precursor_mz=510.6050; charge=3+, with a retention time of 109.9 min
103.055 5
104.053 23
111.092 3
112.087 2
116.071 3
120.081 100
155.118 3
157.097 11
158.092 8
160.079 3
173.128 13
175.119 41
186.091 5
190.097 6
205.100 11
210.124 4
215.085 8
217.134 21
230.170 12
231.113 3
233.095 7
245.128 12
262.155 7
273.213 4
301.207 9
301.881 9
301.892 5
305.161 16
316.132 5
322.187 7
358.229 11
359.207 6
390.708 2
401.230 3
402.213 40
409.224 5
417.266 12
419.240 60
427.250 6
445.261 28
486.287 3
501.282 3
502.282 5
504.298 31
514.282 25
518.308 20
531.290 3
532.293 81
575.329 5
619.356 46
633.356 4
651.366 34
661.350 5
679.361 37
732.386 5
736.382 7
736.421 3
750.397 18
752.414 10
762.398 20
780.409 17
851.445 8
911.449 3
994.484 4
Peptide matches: {"(+229.16)-AGSSFTMTVPFR": "confident"}
Bond coverage: 11 of 11
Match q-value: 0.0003
Protein: Titin (Ttn, A2ASS6)
Position in protein: 27989-28000
Neutral mass: 1528.793 Da
Peak labels: {"imm(M)": 104.053, "imm(R-NH3)": 112.087, "imm(F)": 120.081, "y1-NH3": 158.092, "y1": 175.119, "int(TM-CO)": 205.100, "y3^2": 210.124, "int(TM-H2O)": 215.085, "int(PF-CO)": 217.134, "tag ion": 230.170, "int(TM)": 233.095, "int(PF)": 245.128, "a1": 273.213, "b1": 301.207, "y2-NH3": 305.161, "y2": 322.187, "b2": 358.229, "y3-H2O": 401.230, "y3-NH3": 402.213, "a3": 417.266, "y3": 419.240, "b3-H2O": 427.250, "b3": 445.261, "y4-NH3": 501.282, "a4": 504.298, "b4-H2O": 514.282, "y4": 518.308, "b4": 532.293, "y5": 619.356, "a5": 651.366, "b5-H2O": 661.350, "b5": 679.361, "y6-H2O": 732.386, "y6": 750.397, "a6": 752.414, "b6-H2O": 762.398, "b6": 780.409, "y7": 851.445, "b7": 911.449, "b8-H2O": 994.484}

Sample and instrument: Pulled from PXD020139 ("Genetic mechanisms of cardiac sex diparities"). The biological source of the sample is Mus musculus. The sample: material: heart; mixed conditions: sexes and strains or genotypes in one TMT set; fraction: 3. The enzyme used for digestion was trypsin. Instrument: Q Exactive HF, HCD.